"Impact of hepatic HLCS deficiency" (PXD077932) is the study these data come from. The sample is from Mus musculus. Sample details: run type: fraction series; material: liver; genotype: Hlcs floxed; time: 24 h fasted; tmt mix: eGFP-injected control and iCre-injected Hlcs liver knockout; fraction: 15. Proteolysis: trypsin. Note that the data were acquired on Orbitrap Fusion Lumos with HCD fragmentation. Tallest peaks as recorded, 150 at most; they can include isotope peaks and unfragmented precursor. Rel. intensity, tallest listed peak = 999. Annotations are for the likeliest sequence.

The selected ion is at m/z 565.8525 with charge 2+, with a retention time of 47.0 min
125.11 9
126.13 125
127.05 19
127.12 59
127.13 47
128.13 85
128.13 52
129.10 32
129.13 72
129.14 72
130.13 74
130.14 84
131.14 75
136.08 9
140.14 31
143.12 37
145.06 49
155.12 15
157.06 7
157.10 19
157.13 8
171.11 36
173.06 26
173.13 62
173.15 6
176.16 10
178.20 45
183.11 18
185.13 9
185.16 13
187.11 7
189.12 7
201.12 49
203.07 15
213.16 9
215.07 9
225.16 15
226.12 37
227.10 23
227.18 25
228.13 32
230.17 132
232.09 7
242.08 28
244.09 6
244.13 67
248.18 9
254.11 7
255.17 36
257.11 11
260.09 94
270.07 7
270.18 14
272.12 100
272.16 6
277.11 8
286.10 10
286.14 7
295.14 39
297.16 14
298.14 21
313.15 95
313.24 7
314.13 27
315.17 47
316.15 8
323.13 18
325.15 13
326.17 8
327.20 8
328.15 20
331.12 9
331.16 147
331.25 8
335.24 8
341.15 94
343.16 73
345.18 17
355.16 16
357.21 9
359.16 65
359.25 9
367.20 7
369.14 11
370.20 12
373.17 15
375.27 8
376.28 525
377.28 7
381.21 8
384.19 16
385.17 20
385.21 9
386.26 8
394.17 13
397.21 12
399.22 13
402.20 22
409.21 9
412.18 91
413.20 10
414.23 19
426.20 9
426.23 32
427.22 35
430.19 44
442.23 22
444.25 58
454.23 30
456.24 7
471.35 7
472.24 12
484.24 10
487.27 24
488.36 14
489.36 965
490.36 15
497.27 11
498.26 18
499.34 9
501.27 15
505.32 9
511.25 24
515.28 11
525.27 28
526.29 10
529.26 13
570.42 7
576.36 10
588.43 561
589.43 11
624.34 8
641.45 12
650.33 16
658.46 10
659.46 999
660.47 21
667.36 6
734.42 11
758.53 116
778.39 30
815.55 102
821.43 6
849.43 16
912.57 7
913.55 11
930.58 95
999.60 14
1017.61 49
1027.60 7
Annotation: y1 = 376.28, y2 = 489.36, y3 = 588.43, y4 = 659.46, y5 = 758.53, y6 = 815.55, y7 = 930.58, y8 = 1017.61, b2 = 201.12, b3 = 316.15, b4 = 373.17, b5 = 472.24, y1-NH3 = 359.25, y2-H2O = 471.35, y3-H2O = 570.42, y4-H2O = 641.45, y7-H2O = 912.57, y7-NH3 = 913.55, y8-H2O = 999.60, b2-H2O = 183.11, b3-H2O = 298.14, b4-H2O = 355.16, b5-H2O = 454.23, b6-H2O = 525.27, b7-H2O = 624.34, a2 = 173.13, a4 = 345.18, a5 = 444.25, int GV-CO = 129.10, int VA-CO = 143.12, int DG-CO = 145.06, int GV = 157.10, int VA = 171.11, int DG = 173.06, int VL-CO = 185.16, int SD = 203.07, int VL = 213.16, int GVA = 228.13, int SDG-H2O = 242.08, int SDG = 260.09, int VAV = 270.18, int DGV = 272.12, int GVAV = 327.20, int DGVA = 343.16, int SDGV = 359.16, cleaved tag = 230.17, tag reporter = 126.13, tag reporter = 127.12, tag reporter = 127.13, tag reporter = 128.13, tag reporter = 128.13, tag reporter = 129.13, tag reporter = 129.14, tag reporter = 130.13, tag reporter = 130.14, tag reporter = 131.14, y1 M+1 = 377.28, y2 M+1 = 490.36, y3 M+1 = 589.43, y4 M+1 = 660.47
Assignment: LSDGVAVLK(+229.16) (confident, 99%)
Modifications: a TMT 6/10/11-plex tag on K9; Theoretical neutral mass: 1129.6910 Da; Error: -0.5 ppm; Backbone bonds with an ion: 8 of 8; Source protein: 60 kDa heat shock protein, mitochondrial (Hspd1, P63038); Protein positions: 397-405; Organism: Mus musculus; Neutral mass: 1129.690 Da